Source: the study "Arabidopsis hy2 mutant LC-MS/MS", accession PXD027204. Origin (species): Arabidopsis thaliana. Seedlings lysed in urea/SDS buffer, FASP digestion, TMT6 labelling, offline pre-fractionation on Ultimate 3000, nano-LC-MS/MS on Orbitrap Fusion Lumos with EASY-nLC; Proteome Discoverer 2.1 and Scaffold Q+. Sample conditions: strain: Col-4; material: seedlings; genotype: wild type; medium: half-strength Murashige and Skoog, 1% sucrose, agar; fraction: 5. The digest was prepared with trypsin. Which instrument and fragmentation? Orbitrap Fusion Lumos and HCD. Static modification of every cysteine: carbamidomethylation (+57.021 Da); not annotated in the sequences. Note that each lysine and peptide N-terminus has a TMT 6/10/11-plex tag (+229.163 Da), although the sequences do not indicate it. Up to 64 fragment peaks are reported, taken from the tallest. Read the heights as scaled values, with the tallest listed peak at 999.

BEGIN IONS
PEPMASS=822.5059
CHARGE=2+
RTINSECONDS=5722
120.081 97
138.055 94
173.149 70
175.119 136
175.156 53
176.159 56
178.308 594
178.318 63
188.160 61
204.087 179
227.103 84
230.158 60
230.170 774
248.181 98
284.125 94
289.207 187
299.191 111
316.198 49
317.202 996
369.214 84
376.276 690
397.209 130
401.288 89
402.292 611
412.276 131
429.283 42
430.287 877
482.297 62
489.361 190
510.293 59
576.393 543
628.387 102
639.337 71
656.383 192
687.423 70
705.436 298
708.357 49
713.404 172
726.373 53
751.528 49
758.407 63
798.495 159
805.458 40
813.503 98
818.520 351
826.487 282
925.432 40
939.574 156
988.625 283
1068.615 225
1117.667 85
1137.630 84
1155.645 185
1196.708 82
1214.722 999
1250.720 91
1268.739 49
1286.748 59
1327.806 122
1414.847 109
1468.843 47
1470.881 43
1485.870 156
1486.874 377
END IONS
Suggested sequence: SLPEGLLESIK [very high]
Modifications: only the fixed ones | Elemental formula: C69[13C]8H132N14[15N]2O22 | Calculated monoisotopic mass: 1642.9911 Da | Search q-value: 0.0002
Peak identities: [(376.28, "y1"), (489.36, "y2"), (576.39, "y3"), (705.44, "y4"), (818.52, "y5"), (988.63, "y7"), (1117.67, "y8"), (1214.72, "y9"), (1327.81, "y10"), (317.20, "b1"), (430.29, "b2"), (656.38, "b4"), (713.40, "b5"), (826.49, "b6"), (939.57, "b7"), (1068.62, "b8"), (1155.65, "b9"), (1268.74, "b10"), (687.42, "y4-H2O"), (1196.71, "y9-H2O"), (412.28, "b2-H2O"), (1137.63, "b9-H2O"), (1250.72, "b10-H2O"), (289.21, "a1"), (402.29, "a2"), (628.39, "a4"), (798.50, "a6"), (813.50, "p-H2O^2"), (227.10, "int(PE)"), (284.13, "int(PEG)"), (397.21, "int(LPEG)"), (510.29, "int(PEGLL)"), (639.34, "int(PEGLLE)"), (230.17, "whole tag")]